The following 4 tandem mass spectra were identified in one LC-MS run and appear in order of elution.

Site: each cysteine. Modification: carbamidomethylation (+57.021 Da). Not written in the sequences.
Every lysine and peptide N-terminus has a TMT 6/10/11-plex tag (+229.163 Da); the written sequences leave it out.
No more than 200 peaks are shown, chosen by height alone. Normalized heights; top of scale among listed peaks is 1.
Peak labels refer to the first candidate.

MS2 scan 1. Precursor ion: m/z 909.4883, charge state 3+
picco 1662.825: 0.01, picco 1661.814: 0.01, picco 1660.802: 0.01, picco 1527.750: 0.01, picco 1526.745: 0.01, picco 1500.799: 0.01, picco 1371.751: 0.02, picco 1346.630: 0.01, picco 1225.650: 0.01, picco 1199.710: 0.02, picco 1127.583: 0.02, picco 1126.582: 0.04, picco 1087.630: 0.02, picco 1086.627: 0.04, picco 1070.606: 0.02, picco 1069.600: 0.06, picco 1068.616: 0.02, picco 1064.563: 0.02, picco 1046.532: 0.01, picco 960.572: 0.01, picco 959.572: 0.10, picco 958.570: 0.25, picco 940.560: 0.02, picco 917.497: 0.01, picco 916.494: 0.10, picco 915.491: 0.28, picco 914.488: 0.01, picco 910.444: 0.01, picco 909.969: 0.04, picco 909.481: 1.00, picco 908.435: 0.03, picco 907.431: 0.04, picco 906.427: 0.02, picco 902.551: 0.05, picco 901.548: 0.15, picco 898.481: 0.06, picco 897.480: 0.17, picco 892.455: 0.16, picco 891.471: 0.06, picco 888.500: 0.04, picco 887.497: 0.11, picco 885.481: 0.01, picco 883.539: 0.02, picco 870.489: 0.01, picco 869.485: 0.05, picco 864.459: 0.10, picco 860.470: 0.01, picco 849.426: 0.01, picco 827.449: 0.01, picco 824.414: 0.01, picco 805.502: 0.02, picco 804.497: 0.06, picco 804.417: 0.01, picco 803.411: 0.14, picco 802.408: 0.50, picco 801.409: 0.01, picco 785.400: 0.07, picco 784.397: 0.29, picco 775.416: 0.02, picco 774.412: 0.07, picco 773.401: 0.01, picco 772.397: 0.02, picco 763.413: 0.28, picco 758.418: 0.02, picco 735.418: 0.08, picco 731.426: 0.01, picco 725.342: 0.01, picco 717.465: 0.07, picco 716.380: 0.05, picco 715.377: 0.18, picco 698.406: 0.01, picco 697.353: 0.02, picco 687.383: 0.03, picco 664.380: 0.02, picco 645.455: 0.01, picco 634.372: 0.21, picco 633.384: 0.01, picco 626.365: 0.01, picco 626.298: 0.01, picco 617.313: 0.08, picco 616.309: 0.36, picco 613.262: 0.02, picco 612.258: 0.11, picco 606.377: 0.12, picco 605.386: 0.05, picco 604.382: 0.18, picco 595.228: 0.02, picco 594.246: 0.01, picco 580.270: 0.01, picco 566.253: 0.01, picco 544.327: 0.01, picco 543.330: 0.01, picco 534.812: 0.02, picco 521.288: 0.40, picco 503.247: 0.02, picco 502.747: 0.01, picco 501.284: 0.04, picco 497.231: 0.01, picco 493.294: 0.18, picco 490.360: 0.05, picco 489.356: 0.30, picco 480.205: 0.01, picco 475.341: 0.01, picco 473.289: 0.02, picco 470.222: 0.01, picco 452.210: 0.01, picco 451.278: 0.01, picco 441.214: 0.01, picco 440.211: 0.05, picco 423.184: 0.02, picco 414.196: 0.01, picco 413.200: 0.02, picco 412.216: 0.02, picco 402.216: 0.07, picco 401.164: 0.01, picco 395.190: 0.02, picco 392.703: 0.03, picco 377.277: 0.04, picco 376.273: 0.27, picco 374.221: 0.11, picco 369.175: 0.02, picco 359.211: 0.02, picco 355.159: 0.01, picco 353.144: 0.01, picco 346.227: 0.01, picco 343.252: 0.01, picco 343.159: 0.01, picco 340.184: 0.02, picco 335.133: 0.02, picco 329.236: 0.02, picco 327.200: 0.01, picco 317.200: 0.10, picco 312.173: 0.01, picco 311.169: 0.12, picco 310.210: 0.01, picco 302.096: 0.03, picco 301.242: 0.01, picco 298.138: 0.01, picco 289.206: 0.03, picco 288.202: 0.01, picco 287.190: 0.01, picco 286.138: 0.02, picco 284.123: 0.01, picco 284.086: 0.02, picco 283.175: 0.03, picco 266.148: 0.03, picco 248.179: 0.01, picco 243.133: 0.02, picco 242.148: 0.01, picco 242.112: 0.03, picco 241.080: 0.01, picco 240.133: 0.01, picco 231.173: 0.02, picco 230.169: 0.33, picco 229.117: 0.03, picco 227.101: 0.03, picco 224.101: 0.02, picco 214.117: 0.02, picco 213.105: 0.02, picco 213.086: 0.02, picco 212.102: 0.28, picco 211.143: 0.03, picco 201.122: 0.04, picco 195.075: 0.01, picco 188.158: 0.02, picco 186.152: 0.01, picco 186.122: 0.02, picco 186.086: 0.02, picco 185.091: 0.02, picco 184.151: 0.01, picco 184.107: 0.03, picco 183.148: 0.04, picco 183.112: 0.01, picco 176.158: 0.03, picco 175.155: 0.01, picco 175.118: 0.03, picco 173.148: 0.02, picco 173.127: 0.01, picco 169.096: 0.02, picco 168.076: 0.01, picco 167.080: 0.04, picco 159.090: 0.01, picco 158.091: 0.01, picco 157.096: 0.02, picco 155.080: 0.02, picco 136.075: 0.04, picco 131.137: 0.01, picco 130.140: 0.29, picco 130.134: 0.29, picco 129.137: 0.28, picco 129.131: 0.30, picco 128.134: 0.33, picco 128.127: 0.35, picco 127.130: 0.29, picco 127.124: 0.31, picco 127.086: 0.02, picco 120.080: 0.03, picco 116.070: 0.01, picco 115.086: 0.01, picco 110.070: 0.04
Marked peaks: 376.273: y1 | 489.356: y2 | 604.382: y3 | 717.465: y4 | 804.497: y5 | 901.548: y6 | 451.278: y6^2 | 958.570: y7 | 1086.627: y8 | 1199.710: y9 | 1371.751: y11 | 1500.799: y12 | 775.416: y20^3 | 287.190: b1 | 402.216: b2 | 501.284: b3 | 616.309: b4 | 715.377: b5 | 802.408: b6 | 915.491: b7 | 1126.582: b9 | 1225.650: b10 | 1526.745: b13 | 883.539: y6-H2O | 940.560: y7-H2O | 1068.616: y8-H2O | 1069.600: y8-NH3 | 534.812: y8-H2O^2 | 784.397: b6-H2O | 897.480: b7-H2O | 374.221: a2 | 473.289: a3 | 687.383: a5 | 774.412: a6 | 887.497: a7 | 127.086: int GP-CO | 155.080: int GP | 157.096: int PS-CO | 158.091: int QG-CO | 167.080: int PS-H2O | 173.127: int SI-CO | 183.112: int SI-H2O | 183.148: int IP-CO | 184.107: int PN-CO | 185.091: int PS | 186.086: int QG | 186.122: int NV-CO | 201.122: int SI | 211.143: int IP | 212.102: int PN | 214.117: int NV | 224.101: int GPS-H2O | 229.117: int VE | 242.112: int GPS | 242.148: int LQ | 284.086: int EGD-H2O | 286.138: int VEG | 302.096: int EGD | 311.169: int PNV | 343.159: int NVE | 401.164: int VEGD | 412.216: int SIPN | 413.200: int PSLD | 414.196: int GDLQ | 440.211: int PNVE | 497.231: int PNVEG | 612.258: int PNVEGD | 230.169: whole tag | 127.124: tag reporter | 127.130: tag reporter | 128.127: tag reporter | 128.134: tag reporter | 129.131: tag reporter | 129.137: tag reporter | 130.134: tag reporter | 130.140: tag reporter | 131.137: tag reporter | 184.151: int IP-CO 13C | 213.105: int PN 13C | 231.173: whole tag 13C | 312.173: int PNV 13C | 377.277: y1 13C | 441.214: int PNVE 13C | 490.360: y2 13C | 605.386: y3 13C | 613.262: int PNVEGD 13C | 617.313: b4 13C | 716.380: b5 13C | 785.400: b6-H2O 13C | 803.411: b6 13C | 804.417: b6 13C2 | 805.502: y5 13C | 888.500: a7 13C | 898.481: b7-H2O 13C | 902.551: y6 13C | 916.494: b7 13C | 917.497: b7 13C2 | 959.572: y7 13C | 960.572: y7 13C2 | 1070.606: y8-NH3 13C | 1087.630: y8 13C | 1127.583: b9 13C | 1527.750: b13 13C
Best hit: GDVDVSIPNVEGDLQGPSLDIK selected as M+1
How sure: very strong, 99%
Alternatives: -

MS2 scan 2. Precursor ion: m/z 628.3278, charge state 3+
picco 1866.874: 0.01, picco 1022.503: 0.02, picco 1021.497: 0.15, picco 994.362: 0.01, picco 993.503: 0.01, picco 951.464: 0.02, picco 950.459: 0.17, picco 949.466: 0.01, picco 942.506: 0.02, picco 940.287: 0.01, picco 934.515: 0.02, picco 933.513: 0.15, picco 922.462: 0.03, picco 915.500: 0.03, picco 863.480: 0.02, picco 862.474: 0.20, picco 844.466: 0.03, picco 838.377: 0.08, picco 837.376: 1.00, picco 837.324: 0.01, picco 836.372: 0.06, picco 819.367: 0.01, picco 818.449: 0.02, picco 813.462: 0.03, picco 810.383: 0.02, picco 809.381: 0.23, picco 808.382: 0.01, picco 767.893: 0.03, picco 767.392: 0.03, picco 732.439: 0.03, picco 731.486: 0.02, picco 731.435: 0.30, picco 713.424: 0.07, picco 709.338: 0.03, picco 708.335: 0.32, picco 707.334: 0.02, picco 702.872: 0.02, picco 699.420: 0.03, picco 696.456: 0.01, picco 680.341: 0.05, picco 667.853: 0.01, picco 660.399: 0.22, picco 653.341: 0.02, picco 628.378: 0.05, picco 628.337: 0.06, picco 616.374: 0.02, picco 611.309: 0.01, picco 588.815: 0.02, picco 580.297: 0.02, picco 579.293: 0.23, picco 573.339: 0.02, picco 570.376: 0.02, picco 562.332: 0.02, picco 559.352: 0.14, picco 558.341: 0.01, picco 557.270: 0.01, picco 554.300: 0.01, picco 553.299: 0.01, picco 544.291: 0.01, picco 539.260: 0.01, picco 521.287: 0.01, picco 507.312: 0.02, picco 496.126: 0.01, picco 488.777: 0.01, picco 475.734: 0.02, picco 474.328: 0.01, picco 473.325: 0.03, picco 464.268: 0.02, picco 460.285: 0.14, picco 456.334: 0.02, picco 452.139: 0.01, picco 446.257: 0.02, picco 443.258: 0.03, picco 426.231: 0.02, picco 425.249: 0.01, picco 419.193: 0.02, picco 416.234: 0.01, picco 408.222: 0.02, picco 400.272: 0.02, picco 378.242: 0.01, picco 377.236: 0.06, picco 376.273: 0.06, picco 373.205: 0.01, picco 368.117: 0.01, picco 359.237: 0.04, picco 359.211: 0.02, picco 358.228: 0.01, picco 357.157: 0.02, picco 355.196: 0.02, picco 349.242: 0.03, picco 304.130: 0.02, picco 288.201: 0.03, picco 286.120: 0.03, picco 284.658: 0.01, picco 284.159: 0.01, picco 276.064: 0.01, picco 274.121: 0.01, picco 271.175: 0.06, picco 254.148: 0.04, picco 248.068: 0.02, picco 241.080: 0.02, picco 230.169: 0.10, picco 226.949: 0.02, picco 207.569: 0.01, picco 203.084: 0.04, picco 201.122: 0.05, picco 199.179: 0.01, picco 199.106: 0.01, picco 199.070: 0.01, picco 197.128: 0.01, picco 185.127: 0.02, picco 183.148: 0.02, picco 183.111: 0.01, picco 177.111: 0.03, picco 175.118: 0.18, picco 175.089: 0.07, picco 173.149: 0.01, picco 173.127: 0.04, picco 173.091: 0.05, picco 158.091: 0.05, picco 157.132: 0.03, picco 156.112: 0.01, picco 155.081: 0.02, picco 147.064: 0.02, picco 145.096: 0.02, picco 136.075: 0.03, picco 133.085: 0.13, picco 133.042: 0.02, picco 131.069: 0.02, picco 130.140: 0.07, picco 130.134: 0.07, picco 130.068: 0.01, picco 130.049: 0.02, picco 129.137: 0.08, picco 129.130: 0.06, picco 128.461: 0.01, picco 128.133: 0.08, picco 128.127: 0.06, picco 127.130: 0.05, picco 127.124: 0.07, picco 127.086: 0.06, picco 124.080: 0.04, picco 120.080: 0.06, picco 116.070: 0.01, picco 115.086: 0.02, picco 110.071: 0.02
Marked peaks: 175.118: y1 | 288.201: y2 | 359.237: y3 | 460.285: y4 | 559.352: y5 | 660.399: y6 | 731.435: y7 | 862.474: y8 | 933.513: y9 | 377.236: b1 | 464.268: b2 | 579.293: b3 | 708.335: b4 | 837.376: b5 | 950.459: b6 | 1021.497: b7 | 158.091: y1-NH3 | 271.175: y2-NH3 | 443.258: y4-NH3 | 713.424: y7-H2O | 844.466: y8-H2O | 915.500: y9-H2O | 446.257: b2-H2O | 819.367: b5-H2O | 349.242: a1 | 680.341: a4 | 809.381: a5 | 922.462: a6 | 993.503: a7 | 145.096: int AT-CO | 155.081: int AT-H2O | 157.132: int IA-CO | 173.091: int AT | 173.127: int TV-CO | 175.089: int AM-CO | 183.111: int TV-H2O | 185.127: int IA | 201.122: int TV | 203.084: int AM | 274.121: int AMA | 286.120: int MAT-H2O | 304.130: int MAT | 373.205: int ATVT | 120.080: imm. F | 230.169: whole tag | 127.124: tag reporter | 127.130: tag reporter | 128.127: tag reporter | 128.133: tag reporter | 129.130: tag reporter | 129.137: tag reporter | 130.134: tag reporter | 130.140: tag reporter | 378.242: b1 13C | 580.297: b3 13C | 709.338: b4 13C | 732.439: y7 13C | 810.383: a5 13C | 838.377: b5 13C | 863.480: y8 13C | 934.515: y9 13C | 951.464: b6 13C | 1022.503: b7 13C
Best hit: FSN[Deamidated]EEIAMATVTALR
How sure: very strong, 99%
Alternatives: -

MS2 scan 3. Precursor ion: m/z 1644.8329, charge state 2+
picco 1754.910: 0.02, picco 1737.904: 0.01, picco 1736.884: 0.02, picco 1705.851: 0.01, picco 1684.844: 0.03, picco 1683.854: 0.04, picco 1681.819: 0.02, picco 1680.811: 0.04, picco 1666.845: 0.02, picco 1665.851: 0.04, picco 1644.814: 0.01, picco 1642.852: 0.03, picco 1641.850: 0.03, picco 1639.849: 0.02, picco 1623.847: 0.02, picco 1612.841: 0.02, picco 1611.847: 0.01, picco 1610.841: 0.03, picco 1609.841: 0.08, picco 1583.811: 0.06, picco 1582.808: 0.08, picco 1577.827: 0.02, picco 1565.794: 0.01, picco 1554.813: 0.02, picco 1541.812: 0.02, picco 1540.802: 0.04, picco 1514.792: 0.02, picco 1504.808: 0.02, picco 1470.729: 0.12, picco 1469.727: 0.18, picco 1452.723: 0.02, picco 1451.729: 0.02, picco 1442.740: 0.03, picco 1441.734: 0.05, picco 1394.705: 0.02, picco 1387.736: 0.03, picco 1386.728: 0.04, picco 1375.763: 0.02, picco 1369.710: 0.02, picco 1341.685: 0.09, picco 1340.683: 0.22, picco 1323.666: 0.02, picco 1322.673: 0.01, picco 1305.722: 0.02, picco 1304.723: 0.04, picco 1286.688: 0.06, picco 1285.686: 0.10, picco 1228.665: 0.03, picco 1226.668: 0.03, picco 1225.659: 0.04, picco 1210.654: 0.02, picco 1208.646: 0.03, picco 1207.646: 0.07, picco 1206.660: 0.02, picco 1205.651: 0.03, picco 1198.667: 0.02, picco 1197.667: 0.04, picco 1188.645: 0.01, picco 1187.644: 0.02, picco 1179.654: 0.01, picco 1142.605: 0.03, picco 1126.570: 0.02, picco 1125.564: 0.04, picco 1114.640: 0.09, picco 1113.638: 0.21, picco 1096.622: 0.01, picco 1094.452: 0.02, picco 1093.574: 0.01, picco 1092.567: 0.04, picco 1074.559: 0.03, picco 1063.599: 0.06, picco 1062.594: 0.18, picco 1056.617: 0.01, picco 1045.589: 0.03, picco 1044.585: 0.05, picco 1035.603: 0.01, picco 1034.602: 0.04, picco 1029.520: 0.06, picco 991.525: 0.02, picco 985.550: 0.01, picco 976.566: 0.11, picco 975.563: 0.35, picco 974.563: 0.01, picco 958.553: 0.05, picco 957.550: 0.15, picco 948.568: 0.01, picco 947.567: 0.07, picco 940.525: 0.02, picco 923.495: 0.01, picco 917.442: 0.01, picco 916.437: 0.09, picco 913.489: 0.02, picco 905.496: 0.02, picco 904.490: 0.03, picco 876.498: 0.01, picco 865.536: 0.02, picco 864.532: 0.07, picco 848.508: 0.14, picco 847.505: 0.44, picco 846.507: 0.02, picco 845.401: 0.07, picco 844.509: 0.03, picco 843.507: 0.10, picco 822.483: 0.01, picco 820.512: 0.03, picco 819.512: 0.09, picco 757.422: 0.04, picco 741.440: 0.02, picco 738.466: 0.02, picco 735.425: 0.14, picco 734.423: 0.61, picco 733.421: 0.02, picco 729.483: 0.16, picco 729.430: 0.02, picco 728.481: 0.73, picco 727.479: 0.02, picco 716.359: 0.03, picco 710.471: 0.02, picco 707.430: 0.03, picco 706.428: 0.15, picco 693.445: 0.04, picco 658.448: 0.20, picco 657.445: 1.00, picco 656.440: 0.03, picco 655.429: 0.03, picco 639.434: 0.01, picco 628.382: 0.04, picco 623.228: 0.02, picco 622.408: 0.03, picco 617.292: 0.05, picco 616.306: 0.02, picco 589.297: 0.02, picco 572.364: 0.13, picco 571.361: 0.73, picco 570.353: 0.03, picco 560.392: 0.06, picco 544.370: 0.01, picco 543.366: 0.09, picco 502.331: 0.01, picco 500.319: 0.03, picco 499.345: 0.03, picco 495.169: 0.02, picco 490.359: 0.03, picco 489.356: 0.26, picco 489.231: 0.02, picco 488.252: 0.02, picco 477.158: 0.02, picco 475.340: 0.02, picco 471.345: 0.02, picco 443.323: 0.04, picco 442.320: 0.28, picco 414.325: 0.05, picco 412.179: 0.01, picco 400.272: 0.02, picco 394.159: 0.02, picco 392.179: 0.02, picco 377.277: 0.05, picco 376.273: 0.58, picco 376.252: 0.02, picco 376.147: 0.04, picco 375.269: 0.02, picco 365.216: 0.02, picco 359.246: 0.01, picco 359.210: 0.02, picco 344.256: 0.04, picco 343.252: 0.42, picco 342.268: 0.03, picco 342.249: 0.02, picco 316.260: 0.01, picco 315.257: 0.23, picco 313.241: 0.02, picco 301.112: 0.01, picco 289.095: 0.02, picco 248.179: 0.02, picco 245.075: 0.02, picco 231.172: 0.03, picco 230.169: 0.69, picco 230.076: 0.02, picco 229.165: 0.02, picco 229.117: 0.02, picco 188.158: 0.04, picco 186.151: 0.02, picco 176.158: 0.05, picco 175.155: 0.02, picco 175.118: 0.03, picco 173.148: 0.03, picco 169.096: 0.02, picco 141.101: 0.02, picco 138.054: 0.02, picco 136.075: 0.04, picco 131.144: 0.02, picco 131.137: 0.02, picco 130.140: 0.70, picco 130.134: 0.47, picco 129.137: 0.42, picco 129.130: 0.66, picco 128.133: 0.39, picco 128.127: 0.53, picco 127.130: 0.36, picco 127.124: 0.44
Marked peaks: 376.273: y1 | 489.356: y2 | 560.392: y3 | 657.445: y4 | 728.481: y5 | 843.507: y6 | 957.550: y7 | 1056.617: y8 | 1113.638: y9 | 1228.665: y10 | 1285.686: y11 | 1386.728: y12 | 1705.851: y15 | 343.252: b1 | 442.320: b2 | 571.361: b3 | 734.423: b4 | 847.505: b5 | 975.563: b6 | 1062.594: b7 | 1225.659: b8 | 1340.683: b9 | 1469.727: b10 | 1582.808: b11 | 1683.854: b12 | 359.246: y1-NH3 | 471.345: y2-H2O | 639.434: y4-H2O | 940.525: y7-NH3 | 1210.654: y10-H2O | 1369.710: y12-NH3 | 1540.802: y14-CH4SO | 1641.850: y15-CH4SO | 1044.585: b7-H2O | 1207.646: b8-H2O | 1322.673: b9-H2O | 1323.666: b9-NH3 | 1565.794: b11-NH3 | 1665.851: b12-H2O | 1736.884: b13-H2O | 315.257: a1 | 414.325: a2 | 543.366: a3 | 706.428: a4 | 819.512: a5 | 947.567: a6 | 1034.602: a7 | 1197.667: a8 | 1441.734: a10 | 1554.813: a11 | 141.101: int AP-CO | 169.096: int AP | 229.117: int VE | 230.076: int ND | 245.075: int DE | 301.112: int NDA | 392.179: int VEY | 495.169: int SYDE | 136.075: imm. Y | 230.169: whole tag | 127.124: tag reporter | 127.130: tag reporter | 128.127: tag reporter | 128.133: tag reporter | 129.130: tag reporter | 129.137: tag reporter | 130.134: tag reporter | 130.140: tag reporter | 131.137: tag reporter | 131.144: tag reporter | 231.172: whole tag 13C | 316.260: a1 13C | 344.256: b1 13C | 377.277: y1 13C | 443.323: b2 13C | 490.359: y2 13C | 544.370: a3 13C | 572.364: b3 13C | 658.448: y4 13C | 707.430: a4 13C | 729.483: y5 13C | 735.425: b4 13C | 820.512: a5 13C | 844.509: y6 13C | 848.508: b5 13C | 948.568: a6 13C | 958.553: y7 13C | 976.566: b6 13C | 1035.603: a7 13C | 1045.589: b7-H2O 13C | 1063.599: b7 13C | 1114.640: y9 13C | 1198.667: a8 13C | 1208.646: b8-H2O 13C | 1226.668: b8 13C | 1286.688: y11 13C | 1341.685: b9 13C | 1387.736: y12 13C | 1442.740: a10 13C | 1470.729: b10 13C | 1541.812: y14-CH4SO 13C | 1583.811: b11 13C | 1642.852: y15-CH4SO 13C | 1666.845: b12-H2O 13C | 1684.844: b12 13C
Best hit: IVEYLQSYDEITAM[Oxidation]TGDGVNDAPALK selected as M+1
How sure: very strong, 99%
Alternatives: -

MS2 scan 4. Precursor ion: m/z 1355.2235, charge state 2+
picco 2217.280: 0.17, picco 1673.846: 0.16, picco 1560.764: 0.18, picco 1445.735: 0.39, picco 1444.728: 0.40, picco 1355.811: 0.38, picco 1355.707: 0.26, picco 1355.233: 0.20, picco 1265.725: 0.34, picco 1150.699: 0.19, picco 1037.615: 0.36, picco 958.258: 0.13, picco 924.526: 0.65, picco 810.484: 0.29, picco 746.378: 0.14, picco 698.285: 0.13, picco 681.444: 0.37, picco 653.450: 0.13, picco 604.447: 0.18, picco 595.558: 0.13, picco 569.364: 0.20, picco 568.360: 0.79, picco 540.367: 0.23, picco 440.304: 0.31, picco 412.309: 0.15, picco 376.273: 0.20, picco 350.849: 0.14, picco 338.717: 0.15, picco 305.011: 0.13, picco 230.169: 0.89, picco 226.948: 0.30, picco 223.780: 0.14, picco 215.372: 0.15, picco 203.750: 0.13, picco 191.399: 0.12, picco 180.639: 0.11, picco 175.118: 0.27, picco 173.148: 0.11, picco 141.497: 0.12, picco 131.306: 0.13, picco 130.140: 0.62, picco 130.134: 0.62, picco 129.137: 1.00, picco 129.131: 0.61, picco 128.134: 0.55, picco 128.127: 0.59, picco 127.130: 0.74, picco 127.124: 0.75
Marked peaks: 175.118: y1 | 746.378: y7 | 1444.728: y13 | 440.304: b2 | 568.360: b3 | 681.444: b4 | 810.484: b5 | 924.526: b6 | 1037.615: b7 | 1150.699: b8 | 1265.725: b9 | 412.309: a2 | 540.367: a3 | 653.450: a4 | 1355.233: p^2 | 230.169: whole tag | 127.124: tag reporter | 127.130: tag reporter | 128.127: tag reporter | 128.134: tag reporter | 129.131: tag reporter | 129.137: tag reporter | 130.134: tag reporter | 130.140: tag reporter | 569.364: b3 13C | 1445.735: y13 13C
Best hit: PLQIENIIDQEVQTLSGGELQR
How sure: strong, 90%
Alternatives: -

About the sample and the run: The digesting enzyme was trypsin. Precursors were fragmented using HCD.